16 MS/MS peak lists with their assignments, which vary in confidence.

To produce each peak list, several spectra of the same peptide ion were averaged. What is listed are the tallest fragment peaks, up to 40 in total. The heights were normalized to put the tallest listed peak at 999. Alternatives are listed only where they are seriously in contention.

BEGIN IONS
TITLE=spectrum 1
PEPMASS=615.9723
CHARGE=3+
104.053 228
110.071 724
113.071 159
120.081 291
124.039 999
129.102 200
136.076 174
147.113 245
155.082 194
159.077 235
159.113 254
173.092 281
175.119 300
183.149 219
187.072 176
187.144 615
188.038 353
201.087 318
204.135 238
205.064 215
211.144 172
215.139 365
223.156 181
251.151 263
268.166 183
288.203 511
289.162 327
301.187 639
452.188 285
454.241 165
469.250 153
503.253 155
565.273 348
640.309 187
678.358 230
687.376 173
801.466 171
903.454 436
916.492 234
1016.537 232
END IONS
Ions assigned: immonium H (110.07) | b6+ (565.27) | b5+ (452.19) | a2+ (159.08) | b7+ (678.36) | immonium M (104.05) | b2+ (187.07) | y4+ (454.24)
First choice: DAAGHLIGGNNMAAVHLAN - 0.90
From protein: Cation/acetate symporter ActP (actP, P32705)

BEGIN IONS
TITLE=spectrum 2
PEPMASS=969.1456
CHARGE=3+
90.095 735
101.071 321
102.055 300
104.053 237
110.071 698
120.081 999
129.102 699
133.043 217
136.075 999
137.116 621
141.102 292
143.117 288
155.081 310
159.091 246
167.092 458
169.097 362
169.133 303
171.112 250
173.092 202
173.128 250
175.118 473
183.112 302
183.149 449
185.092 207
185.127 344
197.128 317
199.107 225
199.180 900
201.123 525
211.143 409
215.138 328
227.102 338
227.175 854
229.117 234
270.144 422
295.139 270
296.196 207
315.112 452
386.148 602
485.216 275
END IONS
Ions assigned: immonium F (120.08) | immonium Y (136.08) | immonium H (110.07) | y1+ (175.12) | a3+ (270.14) | b2+ (169.10) | immonium E (102.06) | a2+ (141.10) | immonium M (104.05) | immonium C(cam) (133.04)
First choice: APEC[+57.0215]IEFANKHN[+0.9840]MALVTIEDLVAYR - 0.35 or APEC[+57.0215]IEFAN[+0.9840]KHNMALVTIEDLVAYR - 0.20 or AIM[+15.9949]VAHNANFDHSFMMAAAERASLKR - 0.15 or something unlisted - 0.30

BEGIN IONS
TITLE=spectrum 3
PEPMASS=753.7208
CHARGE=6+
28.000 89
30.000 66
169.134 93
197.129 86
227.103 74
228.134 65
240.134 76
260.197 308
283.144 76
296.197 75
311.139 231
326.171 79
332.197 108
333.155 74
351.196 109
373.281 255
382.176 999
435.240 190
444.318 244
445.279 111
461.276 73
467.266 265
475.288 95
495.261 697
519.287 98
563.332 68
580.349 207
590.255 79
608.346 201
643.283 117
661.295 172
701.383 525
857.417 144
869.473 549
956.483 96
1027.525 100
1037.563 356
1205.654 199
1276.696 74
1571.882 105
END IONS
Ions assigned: y8+ (869.47) | y6+ (701.38) | y10+ (1037.56) | y12+ (1205.65) | y8++ (435.24) | y6++ (351.20) | y16+ (1571.88) | y10++ (519.29) | y4+ (475.29) | int(PEV) (326.17) | int(APA) (240.13) | int(PVV) (296.20) | int(FGQ) (333.16) | y13+ (1276.70)
First choice: DAHTIGTRPDNGM[+15.9949]LSLGVSYRFGQGEVAPVVAPAPAPAPEVQTK - 0.60 or something unlisted - 0.40

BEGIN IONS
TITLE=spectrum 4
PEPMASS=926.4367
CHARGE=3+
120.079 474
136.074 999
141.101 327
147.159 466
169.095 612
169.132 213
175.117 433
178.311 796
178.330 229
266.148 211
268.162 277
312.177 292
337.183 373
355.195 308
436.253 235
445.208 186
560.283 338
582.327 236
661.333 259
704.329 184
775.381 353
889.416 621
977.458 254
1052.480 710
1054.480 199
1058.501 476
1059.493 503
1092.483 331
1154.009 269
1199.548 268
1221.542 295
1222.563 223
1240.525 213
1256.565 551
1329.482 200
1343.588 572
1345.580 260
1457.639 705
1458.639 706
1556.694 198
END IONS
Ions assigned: immonium Y (136.07) | y8+ (1052.48) | y12+ isotope (1458.64) | y12+ (1457.64) | y7+ (889.42) | b2+ (169.10) | y11+ (1343.59) | y10+ (1256.57) | b10+ isotope (1059.49) | b10+ (1058.50) | immonium F (120.08) | y1+ (175.12) | b4-H2O+ (337.18) | y6+ (775.38) | y4+ (560.28) | a2+ (141.10) | b4+ (355.20) | b11+ (1221.54) | y2+ (312.18) | b3+ (268.16) | y19-NH3++ (1154.01) | y9+ (1199.55) | y5+ (661.33) | b6+ (582.33) | b5-H2O+ (436.25) | b11+ isotope (1222.56) | y13+ (1556.69) | y7++ (445.21)
First choice: APVSVQN[+0.9840]FVDYVNSGFYNNTTFHR - 0.90 or APVSVQNFVDYVN[+0.9840]SGFYNNTTFHR - 0.10
The peaks do not settle the modification site.
From protein: Peptidyl-prolyl cis-trans isomerase A (ppiA, P0AFL3)

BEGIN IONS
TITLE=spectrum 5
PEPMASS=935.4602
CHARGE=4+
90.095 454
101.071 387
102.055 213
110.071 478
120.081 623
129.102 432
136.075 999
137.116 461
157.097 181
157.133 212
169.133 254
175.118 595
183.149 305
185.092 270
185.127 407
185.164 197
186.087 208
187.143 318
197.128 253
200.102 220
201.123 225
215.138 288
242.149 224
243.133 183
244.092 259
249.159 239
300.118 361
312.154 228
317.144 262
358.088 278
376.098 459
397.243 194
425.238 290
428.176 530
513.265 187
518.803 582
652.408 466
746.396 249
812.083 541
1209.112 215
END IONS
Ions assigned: immonium Y (136.08) | y1+ (175.12) | y9++ (518.80) | y21+++ (812.08) | int(PSDQ) (428.18) | immonium H (110.07) | y6+ (652.41) | b3+ (376.10) | immonium Q (101.07) | int(PSD) (300.12) | b3-H2O+ (358.09) | y21-NH3++ (1209.11)
First choice: C[+39.9949]MTIPSDQLYLPGHDYVDRVMIDNNRPPAVLR - 0.60 or something unlisted - 0.40

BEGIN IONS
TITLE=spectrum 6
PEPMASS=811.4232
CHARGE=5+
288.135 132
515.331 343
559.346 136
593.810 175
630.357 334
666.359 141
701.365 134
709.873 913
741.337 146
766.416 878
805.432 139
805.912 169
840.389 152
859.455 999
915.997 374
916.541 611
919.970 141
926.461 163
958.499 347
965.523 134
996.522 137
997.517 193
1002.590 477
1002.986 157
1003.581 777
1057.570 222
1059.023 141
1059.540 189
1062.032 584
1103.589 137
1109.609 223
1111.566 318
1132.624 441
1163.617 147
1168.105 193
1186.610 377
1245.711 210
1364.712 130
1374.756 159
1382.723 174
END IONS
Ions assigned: b17-H2O++ (859.46) | b20++ (1062.03) | y5+ (515.33) | y6+ (630.36) | b21++ (1111.57) | b11+ (1109.61) | y28+++ (1057.57) | b19++ (997.52) | b22++ (1168.11) | b13+ (1382.72) | b10+ (996.52) | y13-H2O++ (701.37) | b3-H2O+ (288.14) | b13-H2O+ (1364.71)
First choice: ASFALQGAHLLSWKPAGEEEVLWLSNN[+0.9840]TPFKN[+0.9840]GVAIR - 0.60 or ASFALQGAHLLSWKPAGEEEVLWLSN[+0.9840]NTPFKN[+0.9840]GVAIR - 0.30
The peaks do not settle the modification site.
From protein: Putative glucose-6-phosphate 1-epimerase (yeaD, P39173)

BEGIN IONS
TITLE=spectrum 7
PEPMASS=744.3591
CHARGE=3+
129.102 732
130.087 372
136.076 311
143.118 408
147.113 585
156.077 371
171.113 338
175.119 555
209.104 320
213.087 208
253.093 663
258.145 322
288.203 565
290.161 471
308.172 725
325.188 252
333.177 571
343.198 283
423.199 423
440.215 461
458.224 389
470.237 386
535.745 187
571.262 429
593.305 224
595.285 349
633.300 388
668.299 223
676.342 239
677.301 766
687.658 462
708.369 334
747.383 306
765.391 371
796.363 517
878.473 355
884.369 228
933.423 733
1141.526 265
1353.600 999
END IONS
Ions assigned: y11+ (1353.60) | y11++ (677.30) | y7+ (933.42) | y1-H2O+ (129.10) | b3+ (308.17) | int(HN[+0.9840]) (253.09) | y1+ (147.11) | y3+ (333.18) | y6+ (796.36) | b3-H2O+ (290.16) | y18+++ (687.66) | y9++ (571.26) | b4+ (423.20) | a2+ (143.12) | y5+ (633.30) | y4+ (470.24) | y1-NH3+ (130.09) | b8+ (765.39) | b9+ (878.47) | b2+ (171.11) | y2-H2O+ (258.15) | int(AH) (209.10) | immonium Y (136.08) | b8-H2O+ (747.38) | int(GLTA) (343.20) | y9+ (1141.53) | b7-H2O+ (676.34) | b6+ (593.31) | y11-H2O++ (668.30) | int(PD) (213.09) | y8++ (535.75)
First choice: AVHN[+0.9840]GLTAIPDAHHYYHGEK - 0.99
From protein: Glycerol dehydrogenase (gldA, P0A9S5)

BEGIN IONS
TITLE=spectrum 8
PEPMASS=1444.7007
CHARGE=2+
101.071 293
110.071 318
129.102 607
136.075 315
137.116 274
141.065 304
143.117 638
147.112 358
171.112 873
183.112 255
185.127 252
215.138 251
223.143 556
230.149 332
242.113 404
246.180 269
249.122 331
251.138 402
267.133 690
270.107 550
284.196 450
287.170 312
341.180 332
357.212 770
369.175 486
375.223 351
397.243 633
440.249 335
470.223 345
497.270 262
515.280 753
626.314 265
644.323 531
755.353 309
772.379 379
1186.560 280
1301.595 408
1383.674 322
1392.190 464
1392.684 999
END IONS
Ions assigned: b2+ (171.11) | a2+ (143.12) | b3+ (284.20) | b12+ (1301.60) | immonium Q (101.07) | b11+ (1186.56)
First choice: AVIESENSAERDQLLENLQEGMEVKG - 0.60 or something unlisted - 0.40

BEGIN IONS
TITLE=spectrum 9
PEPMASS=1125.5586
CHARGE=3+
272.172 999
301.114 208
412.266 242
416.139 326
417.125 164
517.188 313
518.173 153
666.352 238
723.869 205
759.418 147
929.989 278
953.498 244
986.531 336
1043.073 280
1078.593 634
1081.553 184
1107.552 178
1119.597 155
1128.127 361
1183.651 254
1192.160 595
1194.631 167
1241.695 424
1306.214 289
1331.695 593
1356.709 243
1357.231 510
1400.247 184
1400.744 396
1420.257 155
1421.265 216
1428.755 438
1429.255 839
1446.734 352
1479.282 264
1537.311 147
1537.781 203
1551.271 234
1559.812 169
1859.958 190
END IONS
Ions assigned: y26++ (1429.26) | y11+ (1331.70) | y24++ (1357.23) | y25++ (1400.74) | y12+ (1446.73) | y21-H2O++ (1183.65) | y8+ (953.50) | y3+ (412.27) | y11++ (666.35) | y12++ (723.87) | y16+ (1859.96) | y9+ (1081.55) | y13+ (1559.81) | y10+ (1194.63) | b4+ (417.13) | y26-H2O++ (1420.26) | b5+ (518.17) | y6+ (759.42) | y28++ (1537.31)
First choice: DAN[+0.9840]DTGSTEVQVALLTAQIN[+0.9840]HLQGHFAEHKK - 0.90
From protein: Small ribosomal subunit protein uS15 (rpsO, P0ADZ4)

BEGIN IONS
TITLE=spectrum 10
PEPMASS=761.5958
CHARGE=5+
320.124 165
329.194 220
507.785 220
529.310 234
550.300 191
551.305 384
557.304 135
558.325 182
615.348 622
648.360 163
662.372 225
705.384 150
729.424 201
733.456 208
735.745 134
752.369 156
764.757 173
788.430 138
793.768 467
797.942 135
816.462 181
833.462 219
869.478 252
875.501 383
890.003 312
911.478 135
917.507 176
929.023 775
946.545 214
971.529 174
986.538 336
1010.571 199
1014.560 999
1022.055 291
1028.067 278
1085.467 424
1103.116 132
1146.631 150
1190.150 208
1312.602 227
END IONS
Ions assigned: y10+ (1014.56) | y23+++ (793.77) | b11+ (1085.47) | y17++ (890.00) | y26+++ (869.48) | y5+ (529.31) | b14+ (1312.60) | y10++ (507.79) | y3+ (329.19) | y16++ (833.46) | y18++ (946.55) | y23++ (1190.15) | y7+ (729.42) | y19++ (1010.57) | y8+ (816.46) | y9+ (917.51) | y22+++ (764.76) | b3+ (320.12) | y22++ (1146.63) | y15++ (797.94) | y21+++ (735.75) | y21++ (1103.12)
First choice: DGFQSN[+0.9840]HAGGILGGISSGQQIIAHMALKPTSSITVPGR - 0.90
From protein: Chorismate synthase (aroC, P12008)

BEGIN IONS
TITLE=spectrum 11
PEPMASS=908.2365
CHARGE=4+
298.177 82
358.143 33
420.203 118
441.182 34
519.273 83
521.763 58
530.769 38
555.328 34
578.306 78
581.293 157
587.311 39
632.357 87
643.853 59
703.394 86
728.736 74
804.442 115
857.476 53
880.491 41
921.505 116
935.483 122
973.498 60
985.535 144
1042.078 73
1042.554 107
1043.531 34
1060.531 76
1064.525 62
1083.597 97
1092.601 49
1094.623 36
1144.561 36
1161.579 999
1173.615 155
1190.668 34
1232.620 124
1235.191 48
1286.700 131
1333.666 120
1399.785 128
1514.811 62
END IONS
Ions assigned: y11+ (1161.58) | y11++ (581.29) | b11+ (1173.62) | b18++ (985.54) | b12+ (1286.70) | b13+ (1399.79) | y12+ (1232.62) | y9+ (935.48) | y13+ (1333.67) | y4+ (420.20) | b17++ (921.51) | y8+ (804.44) | b20-H2O++ (1083.60) | y6+ (632.36) | y7+ (703.39) | y5+ (519.27) | b11-H2O++ (578.31) | b10+ (1060.53) | b20+++ (728.74) | b19++ (1042.08) | y10+ (1064.53) | b14+ (1514.81) | b9+ (973.50) | b12++ (643.85) | b10-H2O++ (521.76) | b16++ (857.48) | b20++ (1092.60) | b23++ (1235.19) | b11++ (587.31) | b10++ (530.77) | y11-NH3+ (1144.56) | b22-H2O++ (1190.67) | b5+ (555.33) | int(PEM) (358.14)
First choice: ARLDVSTTESLLIDKAQQLTLTAPEMTALVGGMR - 0.99
From protein: Catalase-peroxidase (katG, P13029)

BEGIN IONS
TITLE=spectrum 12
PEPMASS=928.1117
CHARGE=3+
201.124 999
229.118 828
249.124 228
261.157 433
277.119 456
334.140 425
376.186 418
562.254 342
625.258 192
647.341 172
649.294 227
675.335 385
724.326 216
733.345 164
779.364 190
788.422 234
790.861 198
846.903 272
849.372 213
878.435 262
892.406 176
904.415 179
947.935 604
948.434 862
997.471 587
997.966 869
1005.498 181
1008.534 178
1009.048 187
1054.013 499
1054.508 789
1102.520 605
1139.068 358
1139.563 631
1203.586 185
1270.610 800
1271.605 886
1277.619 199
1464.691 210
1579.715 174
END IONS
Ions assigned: a2+ (201.12) | y12+ (1271.61) | y19++ (997.97) | y18++ (948.43) | b2+ (229.12) | y20++ (1054.51) | y22++ (1139.56) | y21-NH3++ (1102.52) | int(FE) (277.12) | int(FEG) (334.14) | b3+ (376.19) | b6+ (675.34) | b5+ (562.25) | b7+ (788.42) | int(FE-CO) (249.12) | y14-H2O++ (724.33) | y24++ (1277.62) | y15++ (790.86) | b23++ (1203.59) | a6+ (647.34) | y14++ (733.35)
First choice: DLFEGLLVSDLDGHPAPGVAESWDN[+0.9840]K - 0.90
From protein: Periplasmic oligopeptide-binding protein OppA (oppA, P23843)

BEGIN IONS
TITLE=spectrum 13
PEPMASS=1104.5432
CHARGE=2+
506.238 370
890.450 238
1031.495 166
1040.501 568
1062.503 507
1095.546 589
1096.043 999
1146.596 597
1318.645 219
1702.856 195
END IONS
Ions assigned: parent-NH3++ (1096.04) | y10+ (1146.60) | parent-H2O++ (1095.55) | b9+ (1062.50) | b4+ (506.24) | b7+ (890.45) | y12+ (1318.65) | y15+ (1702.86) | b18++ (1031.50)
First choice: AYRDLRDGDHYATLNTAQK - 0.60 or something unlisted - 0.40

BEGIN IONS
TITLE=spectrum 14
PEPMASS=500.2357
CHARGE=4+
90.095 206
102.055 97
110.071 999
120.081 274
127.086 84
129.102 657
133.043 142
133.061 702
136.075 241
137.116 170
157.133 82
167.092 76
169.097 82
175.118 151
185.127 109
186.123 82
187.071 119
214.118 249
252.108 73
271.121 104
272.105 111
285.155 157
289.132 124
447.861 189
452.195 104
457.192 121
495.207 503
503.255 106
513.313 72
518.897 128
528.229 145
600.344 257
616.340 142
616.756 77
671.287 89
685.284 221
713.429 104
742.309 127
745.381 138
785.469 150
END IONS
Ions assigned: immonium H (110.07) | y1+ (133.06) | b11+++ (495.21) | immonium F (120.08) | int(NV) (214.12) | immonium Y (136.08) | b10++ (685.28) | b12+++ (528.23) | a1+ (133.04) | b11++ (742.31) | b2+ (289.13) | b10+++ (457.19) | y2-NH3+ (187.07) | b2-NH3+ (272.11) | int(LA) (185.13) | b2-H2O+ (271.12) | b3+ (452.20) | immonium E (102.06) | int(NV-CO) (186.12) | int(LA-CO) (157.13) | b9++ (616.76) | int(HN) (252.11)
First choice: C[+57.0215]KYC[+57.0215]EKEFSHNVVLAN - 0.90
From protein: Aspartate carbamoyltransferase regulatory chain (pyrI, P0A7F3)

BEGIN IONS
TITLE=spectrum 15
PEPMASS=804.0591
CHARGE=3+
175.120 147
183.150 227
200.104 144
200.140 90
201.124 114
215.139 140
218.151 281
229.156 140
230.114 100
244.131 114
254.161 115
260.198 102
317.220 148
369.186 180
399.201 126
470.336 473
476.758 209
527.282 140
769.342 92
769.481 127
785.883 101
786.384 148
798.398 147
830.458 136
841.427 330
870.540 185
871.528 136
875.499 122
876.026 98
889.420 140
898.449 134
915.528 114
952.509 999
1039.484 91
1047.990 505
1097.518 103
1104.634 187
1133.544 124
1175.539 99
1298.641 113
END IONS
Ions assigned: y4+ (470.34) | y8+ (870.54) | parent-NH3+++ (798.40) | b2+ (200.10) | y7+ (769.48) | b4+ (399.20) | y19-NH3++ (1097.52) | y2+ (260.20)
First choice: AQQAMQLM[+15.9949]QESN[+0.9840]YTDALPLLK - 0.50 or AQQAM[+15.9949]QLMQESN[+0.9840]YTDALPLLK - 0.35
The peaks do not settle the modification site.
From protein: Chaperedoxin (cnoX, P77395)

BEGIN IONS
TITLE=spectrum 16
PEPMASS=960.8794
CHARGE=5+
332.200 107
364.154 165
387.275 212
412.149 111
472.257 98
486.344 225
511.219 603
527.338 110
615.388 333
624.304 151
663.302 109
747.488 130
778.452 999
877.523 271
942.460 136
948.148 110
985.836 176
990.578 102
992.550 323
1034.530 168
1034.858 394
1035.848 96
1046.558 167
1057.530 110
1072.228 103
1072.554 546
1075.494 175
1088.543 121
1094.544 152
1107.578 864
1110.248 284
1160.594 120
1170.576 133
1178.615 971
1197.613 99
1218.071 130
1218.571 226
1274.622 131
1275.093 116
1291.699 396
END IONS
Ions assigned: y6+ (778.45) | y10+ (1178.62) | y9+ (1107.58) | y11+ (1291.70) | y5+ (615.39) | y8+ (992.55) | y7+ (877.52) | y4+ (486.34) | y3+ (387.28) | int(SFE) (364.15) | b31+++ (1170.58) | b22-NH3++ (1274.62) | y10-H2O+ (1160.59) | b6+ (663.30)
First choice: DISFEAPN[+0.9840]APHVFQKDWQPEVKLDLDTASTQLADDVYEVVLR - 0.60 or something unlisted - 0.40

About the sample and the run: This one is from Escherichia coli. Ions fragmented via HCD.